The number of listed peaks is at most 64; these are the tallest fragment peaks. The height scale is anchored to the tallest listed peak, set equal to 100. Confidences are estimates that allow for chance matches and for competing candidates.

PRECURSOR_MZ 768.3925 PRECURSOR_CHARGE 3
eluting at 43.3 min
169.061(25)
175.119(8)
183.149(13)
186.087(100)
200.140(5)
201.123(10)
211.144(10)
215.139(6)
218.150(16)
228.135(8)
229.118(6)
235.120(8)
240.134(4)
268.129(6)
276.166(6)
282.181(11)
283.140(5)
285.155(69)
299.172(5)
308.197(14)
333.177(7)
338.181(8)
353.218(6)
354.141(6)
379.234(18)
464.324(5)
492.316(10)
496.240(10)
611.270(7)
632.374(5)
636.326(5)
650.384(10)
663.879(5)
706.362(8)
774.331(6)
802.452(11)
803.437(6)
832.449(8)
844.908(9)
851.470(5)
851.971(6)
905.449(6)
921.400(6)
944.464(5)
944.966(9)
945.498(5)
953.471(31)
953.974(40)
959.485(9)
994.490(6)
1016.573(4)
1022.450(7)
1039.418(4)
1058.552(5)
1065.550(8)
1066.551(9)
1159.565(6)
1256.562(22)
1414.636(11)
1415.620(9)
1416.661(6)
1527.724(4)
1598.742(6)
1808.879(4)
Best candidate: GQVLPPIALGTPHTFYDYDAK, 99%
Calculated monoisotopic mass: 2302.1634 Da
Intensity explained: 70%
Backbone bonds with an ion: 15 of 20
Observed mass: 2302.156 Da
Identified fragments:
b2-NH3: 169.061
int. LP-CO: 183.149
b2: 186.087
y2-H2O: 200.140
y2-NH3: 201.123
int. LP: 211.144
y2: 218.150
int. QV: 228.135
int. PH: 235.120
b3-NH3: 268.129
int. PIA: 282.181
b3: 285.155
int. LPP: 308.197
y3: 333.177
int. PPIA: 379.234
int. PPIAL: 492.316
y4: 496.240
y5: 611.270
b13-H2O²⁺: 632.374
y6: 774.331
y7: 921.400
y17-H2O²⁺: 944.464
y17-NH3²⁺: 944.966
y17²⁺: 953.471
y17²⁺+i: 953.974
y8: 1022.450
y10: 1256.562
y12: 1414.636
y13: 1527.724
y14: 1598.742
y16: 1808.879

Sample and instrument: The peptides result from digestion with trypsin. The mass spectrometer was Q Exactive.